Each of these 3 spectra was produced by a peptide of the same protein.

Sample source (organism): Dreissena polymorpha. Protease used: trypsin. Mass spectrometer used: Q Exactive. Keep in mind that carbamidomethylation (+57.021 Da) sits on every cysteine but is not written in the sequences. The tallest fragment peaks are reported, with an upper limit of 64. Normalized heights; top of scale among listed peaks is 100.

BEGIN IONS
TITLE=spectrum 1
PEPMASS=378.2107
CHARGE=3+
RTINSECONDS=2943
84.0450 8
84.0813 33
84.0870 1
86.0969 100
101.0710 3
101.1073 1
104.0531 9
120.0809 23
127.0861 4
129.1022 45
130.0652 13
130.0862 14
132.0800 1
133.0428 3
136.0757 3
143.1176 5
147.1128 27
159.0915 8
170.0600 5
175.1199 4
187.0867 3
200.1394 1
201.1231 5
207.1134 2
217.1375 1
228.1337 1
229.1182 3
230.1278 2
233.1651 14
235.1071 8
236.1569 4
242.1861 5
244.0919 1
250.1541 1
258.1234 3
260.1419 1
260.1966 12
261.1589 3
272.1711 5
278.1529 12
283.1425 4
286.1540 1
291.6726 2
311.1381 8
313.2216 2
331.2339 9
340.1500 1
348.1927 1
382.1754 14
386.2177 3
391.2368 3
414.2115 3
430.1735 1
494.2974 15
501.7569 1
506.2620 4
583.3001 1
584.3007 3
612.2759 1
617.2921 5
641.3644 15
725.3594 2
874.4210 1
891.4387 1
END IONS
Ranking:
1. LKAWQDIMK 0.99
Fragment annotation: 84.0450 (imm(Q-NH3)); 84.0813 (imm(K-NH3)); 86.0969 (imm(L/I)); 101.0710 (imm(Q)); 101.1073 (imm(K)); 104.0531 (imm(M)); 129.1022 (y1-H2O); 130.0862 (y1-NH3); 147.1128 (y1); 159.0915 (imm(W)); 242.1861 (b2); 250.1541 (b4^2); 260.1419 (y2-H2O); 278.1529 (y2); 313.2216 (b3); 386.2177 (int(KAW)); 391.2368 (y3); 430.1735 (int(WQD)); 501.7569 (y8-NH3^2); 506.2620 (y4); 617.2921 (y5-NH3); 725.3594 (b6-NH3); 891.4387 (y7)

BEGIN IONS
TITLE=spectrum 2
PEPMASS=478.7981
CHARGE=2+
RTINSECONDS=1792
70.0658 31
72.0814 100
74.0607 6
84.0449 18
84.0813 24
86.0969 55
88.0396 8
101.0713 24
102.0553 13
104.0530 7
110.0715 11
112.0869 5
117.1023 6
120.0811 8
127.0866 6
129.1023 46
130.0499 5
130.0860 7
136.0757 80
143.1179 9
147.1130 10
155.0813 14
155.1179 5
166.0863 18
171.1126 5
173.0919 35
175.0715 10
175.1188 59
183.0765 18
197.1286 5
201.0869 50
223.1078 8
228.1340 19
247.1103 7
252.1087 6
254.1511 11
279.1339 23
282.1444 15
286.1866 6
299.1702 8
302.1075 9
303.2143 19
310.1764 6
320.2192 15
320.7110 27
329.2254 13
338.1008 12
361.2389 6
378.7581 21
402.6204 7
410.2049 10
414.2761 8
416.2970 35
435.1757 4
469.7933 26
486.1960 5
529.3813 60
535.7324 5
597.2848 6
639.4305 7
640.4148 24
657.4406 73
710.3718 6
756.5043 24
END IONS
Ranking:
1. EAVQLLKR 0.99
Fragment annotation: 72.0814 (imm(V)); 84.0449 (imm(E-H2O)); 84.0813 (imm(K-NH3)); 86.0969 (imm(L/I)); 101.0713 (imm(Q)); 102.0553 (a1); 112.0869 (imm(R-NH3)); 143.1179 (int(AV-CO)); 171.1126 (int(AV)); 173.0919 (a2); 175.1188 (y1); 183.0765 (b2-H2O); 201.0869 (b2); 228.1340 (int(VQ)); 282.1444 (b3-H2O); 286.1866 (y2-NH3); 299.1702 (int(AVQ)); 303.2143 (y2); 320.7110 (y5-NH3^2); 329.2254 (y5^2); 378.7581 (y6^2); 410.2049 (b4-H2O); 414.2761 (y7^2); 416.2970 (y3); 469.7933 (prec-H2O^2); 529.3813 (y4); 640.4148 (y5-NH3); 657.4406 (y5); 756.5043 (y6)

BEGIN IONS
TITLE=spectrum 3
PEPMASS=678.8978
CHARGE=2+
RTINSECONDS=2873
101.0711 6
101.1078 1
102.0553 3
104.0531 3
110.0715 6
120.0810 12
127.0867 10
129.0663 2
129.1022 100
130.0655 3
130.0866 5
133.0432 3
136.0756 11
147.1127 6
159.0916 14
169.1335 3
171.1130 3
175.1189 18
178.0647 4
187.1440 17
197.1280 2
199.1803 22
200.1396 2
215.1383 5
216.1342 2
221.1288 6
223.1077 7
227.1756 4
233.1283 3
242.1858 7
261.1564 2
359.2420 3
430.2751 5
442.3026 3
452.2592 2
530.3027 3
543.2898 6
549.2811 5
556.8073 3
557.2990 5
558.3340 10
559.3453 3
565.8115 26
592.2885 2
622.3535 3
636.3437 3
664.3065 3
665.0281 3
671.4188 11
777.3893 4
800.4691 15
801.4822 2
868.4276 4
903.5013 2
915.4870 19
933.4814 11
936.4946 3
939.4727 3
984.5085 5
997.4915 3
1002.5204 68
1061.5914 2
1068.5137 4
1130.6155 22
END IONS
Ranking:
1. LLKSDEIQAALR 0.99
Fragment annotation: 101.0711 (imm(Q)); 101.1078 (imm(K)); 102.0553 (imm(E)); 175.1189 (y1); 199.1803 (a2); 216.1342 (int(KS)); 227.1756 (b2); 242.1858 (int(LK)); 359.2420 (y3); 430.2751 (y4); 442.3026 (b4); 556.8073 (y10-H2O^2); 557.2990 (y10-NH3^2); 558.3340 (y5); 565.8115 (y10^2); 622.3535 (y11^2); 671.4188 (y6); 800.4691 (y7); 915.4870 (y8); 984.5085 (y9-H2O); 1002.5204 (y9); 1130.6155 (y10)

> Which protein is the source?
Large ribosomal subunit protein uL4 C-terminal domain-containing protein (DPMN_106586, A0A9D4QJX5).

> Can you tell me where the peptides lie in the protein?
EAVQLLKR (164-171), LKAWQDIMK (172-180), LLKSDEIQAALR (290-301).

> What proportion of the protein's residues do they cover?
Of 382 residues, they cover 29 (8%).